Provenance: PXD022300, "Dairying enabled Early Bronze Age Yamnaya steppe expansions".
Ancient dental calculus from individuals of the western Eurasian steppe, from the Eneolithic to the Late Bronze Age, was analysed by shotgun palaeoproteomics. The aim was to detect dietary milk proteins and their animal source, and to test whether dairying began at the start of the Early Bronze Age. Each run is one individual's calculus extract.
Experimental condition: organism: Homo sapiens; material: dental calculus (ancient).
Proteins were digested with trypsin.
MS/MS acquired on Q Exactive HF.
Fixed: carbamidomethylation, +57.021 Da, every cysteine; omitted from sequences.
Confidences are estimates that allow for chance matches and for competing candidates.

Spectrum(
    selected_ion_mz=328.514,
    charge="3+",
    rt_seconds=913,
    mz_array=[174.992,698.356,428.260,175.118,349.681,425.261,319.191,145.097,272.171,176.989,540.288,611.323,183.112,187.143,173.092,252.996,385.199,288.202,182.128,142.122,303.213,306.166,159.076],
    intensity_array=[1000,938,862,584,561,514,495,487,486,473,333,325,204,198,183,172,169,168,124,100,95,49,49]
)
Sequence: LTASADHLR
How sure: 0.99
Elemental formula: C41H70N14O14 | Explained intensity: 53% | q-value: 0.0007 | Measured neutral mass: 982.520 Da | Stretches of unproven order: L1-T2
Ions assigned:
int(TA-CO) 145.097
int(AS) 159.076
int(TA) 173.092
y1 175.118
a2 187.143
y2 288.202
y5^2 306.166
y6^2 349.681
y7^2 385.199
y3 425.261
y4 540.288
y5 611.323
y6 698.356